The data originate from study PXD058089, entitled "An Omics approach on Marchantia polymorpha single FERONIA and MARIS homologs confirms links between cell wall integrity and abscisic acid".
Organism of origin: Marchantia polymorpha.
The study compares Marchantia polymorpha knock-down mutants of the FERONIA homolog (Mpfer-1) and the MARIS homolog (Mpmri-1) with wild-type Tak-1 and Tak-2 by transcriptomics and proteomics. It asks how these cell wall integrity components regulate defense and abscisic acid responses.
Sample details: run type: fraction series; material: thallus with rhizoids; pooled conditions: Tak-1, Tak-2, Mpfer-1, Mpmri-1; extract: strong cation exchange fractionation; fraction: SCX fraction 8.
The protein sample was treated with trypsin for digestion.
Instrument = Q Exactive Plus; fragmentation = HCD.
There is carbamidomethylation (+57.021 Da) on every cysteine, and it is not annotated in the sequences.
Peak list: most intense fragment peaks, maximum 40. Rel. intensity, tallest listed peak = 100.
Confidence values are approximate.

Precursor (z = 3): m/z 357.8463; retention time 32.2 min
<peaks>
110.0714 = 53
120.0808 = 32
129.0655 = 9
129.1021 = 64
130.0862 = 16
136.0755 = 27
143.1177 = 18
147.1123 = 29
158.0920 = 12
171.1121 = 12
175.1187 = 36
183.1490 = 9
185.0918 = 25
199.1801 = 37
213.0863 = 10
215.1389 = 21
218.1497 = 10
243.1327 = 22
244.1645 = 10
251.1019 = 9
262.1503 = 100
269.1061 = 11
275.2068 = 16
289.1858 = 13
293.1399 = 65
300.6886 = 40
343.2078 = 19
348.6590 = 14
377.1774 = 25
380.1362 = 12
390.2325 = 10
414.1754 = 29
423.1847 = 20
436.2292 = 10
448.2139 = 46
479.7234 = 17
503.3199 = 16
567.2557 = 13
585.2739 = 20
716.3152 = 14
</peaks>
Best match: LLEMHAN(deam)SR (99%)
Formula: C44H74N14O15S
Calculated mass: 1070.5179 Da
Error: -0.8 ppm
Explained intensity: 54%
Bond coverage: 8 of 8
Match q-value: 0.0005
Protein's organism: Marchantia polymorpha
Neutral mass: 1070.517 Da
Order not shown by the fragments: none
Interpreted peaks: y2 at 262.1503, y5(2+) at 293.1399, imm H at 110.0714, y4 at 448.2139, a2 at 199.1801, y1 at 175.1187, y7-H2O(2+) at 414.1754, y3 at 377.1774, internal LE at 243.1327, internal LE-CO at 215.1389, y5 at 585.2739, y7(2+) at 423.1847, y8(2+) at 479.7234, y6 at 716.3152, y1-NH3 at 158.0920, internal MH at 269.1061